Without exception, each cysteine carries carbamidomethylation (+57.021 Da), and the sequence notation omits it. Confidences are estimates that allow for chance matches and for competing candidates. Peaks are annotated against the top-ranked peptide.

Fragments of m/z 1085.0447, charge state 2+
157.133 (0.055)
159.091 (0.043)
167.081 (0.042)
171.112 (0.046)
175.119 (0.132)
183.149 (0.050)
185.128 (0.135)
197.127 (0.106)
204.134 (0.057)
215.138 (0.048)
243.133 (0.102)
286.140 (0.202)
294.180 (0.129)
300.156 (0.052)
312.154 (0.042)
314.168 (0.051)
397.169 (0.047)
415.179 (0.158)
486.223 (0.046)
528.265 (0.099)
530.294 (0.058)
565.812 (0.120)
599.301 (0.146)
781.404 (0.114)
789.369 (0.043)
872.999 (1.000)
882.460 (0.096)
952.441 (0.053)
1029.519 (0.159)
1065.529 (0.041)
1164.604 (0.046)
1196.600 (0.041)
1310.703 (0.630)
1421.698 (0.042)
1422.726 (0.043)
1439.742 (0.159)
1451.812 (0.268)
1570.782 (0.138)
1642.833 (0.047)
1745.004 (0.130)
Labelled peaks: 781.404 = y7, 882.460 = y8, 1029.519 = y9, 1310.703 = y12, 1439.742 = y13, 1570.782 = y14, 286.140 = b3, 415.179 = b4, 528.265 = b5, 599.301 = b6, 1196.600 = y11-NH3, 1422.726 = y13-NH3, 397.169 = b4-H2O, 157.133 = int(LA-CO), 171.112 = int(GL), 185.128 = int(LA), 215.138 = int(LE-CO), 243.133 = int(LE), 300.156 = int(GLE), 314.168 = int(ELA), 530.294 = int(PAIFT)
Sequences that fit: {"DGLELAMEPAIFTGSDYLVK": "90%"}
Elemental formula: C98H153N21O32S
Theoretical neutral mass: 2168.0711 Da
Share of listed intensity explained: 51%
Backbone bonds with an ion: 9 of 19
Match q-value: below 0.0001
Organism: Phaeodactylum tricornutum

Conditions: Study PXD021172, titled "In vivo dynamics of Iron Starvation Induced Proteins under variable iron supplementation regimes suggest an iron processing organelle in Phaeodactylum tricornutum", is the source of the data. Sample organism: Phaeodactylum tricornutum. Sample conditions: material: cells. Digestion enzyme: trypsin. These spectra were measured on Q Exactive Plus.